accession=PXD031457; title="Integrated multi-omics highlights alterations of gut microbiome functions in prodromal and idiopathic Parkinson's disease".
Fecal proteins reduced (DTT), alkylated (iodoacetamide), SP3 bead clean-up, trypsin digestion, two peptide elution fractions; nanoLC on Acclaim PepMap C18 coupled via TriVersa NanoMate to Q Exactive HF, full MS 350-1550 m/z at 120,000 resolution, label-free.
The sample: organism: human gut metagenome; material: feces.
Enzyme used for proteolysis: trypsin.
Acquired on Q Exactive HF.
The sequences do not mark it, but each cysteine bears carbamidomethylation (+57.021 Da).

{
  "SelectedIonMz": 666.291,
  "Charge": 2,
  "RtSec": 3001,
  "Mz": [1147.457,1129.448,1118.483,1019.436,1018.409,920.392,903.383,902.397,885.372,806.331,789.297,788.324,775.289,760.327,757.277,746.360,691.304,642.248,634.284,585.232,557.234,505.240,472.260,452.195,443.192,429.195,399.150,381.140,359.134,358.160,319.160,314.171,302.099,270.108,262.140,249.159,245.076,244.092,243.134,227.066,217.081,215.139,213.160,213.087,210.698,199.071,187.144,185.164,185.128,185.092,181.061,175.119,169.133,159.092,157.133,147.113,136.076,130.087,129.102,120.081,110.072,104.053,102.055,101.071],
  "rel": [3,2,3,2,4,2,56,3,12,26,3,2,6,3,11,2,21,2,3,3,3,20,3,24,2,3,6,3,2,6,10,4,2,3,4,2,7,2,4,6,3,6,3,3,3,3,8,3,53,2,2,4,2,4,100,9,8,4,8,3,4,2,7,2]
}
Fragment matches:
y1 +K 147.113
y2 +D 262.140
y3 +G 319.160
y4 +W 505.240
y5 +E 634.284
y6 +G 691.304
y7 +N(+0.98) 806.331
y8 +P 903.383
y8++ 452.195
y9 +D 1018.409
y10 +E 1147.457
b2 +AL 185.128
b3 +E 314.171
b4 +D 429.195
y1-H2O 129.102
y1-NH3 130.087
y7-H2O 788.324
y7-NH3 789.297
y8-H2O 885.372
y8-H2O++ 443.192
y10-H2O 1129.448
a2 157.133
internal-DP-CO 185.092
internal-DP 213.087
internal-LE-CO 215.139
internal-ED-CO 217.081
internal-ED-H2O 227.066
internal-LE 243.134
internal-ED 245.076
internal-PN(+0.98)G 270.108
internal-N(+0.98)GE 302.099
internal-LED 358.160
internal-WGD 359.134
internal-PN(+0.98)GE 399.150
internal-PN(+0.98)GEW 585.232
internal-PN(+0.98)GEWG 642.248
Imm-E 102.055
Imm-W 159.092
Proposed sequence: ALEDPN(+0.98)GEWGDK 99%
Modified residues: deamidation on N6
Theoretical neutral mass: 1330.5677 Da
Matched intensity: 83%
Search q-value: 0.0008
Stretches of unproven order: A1-L2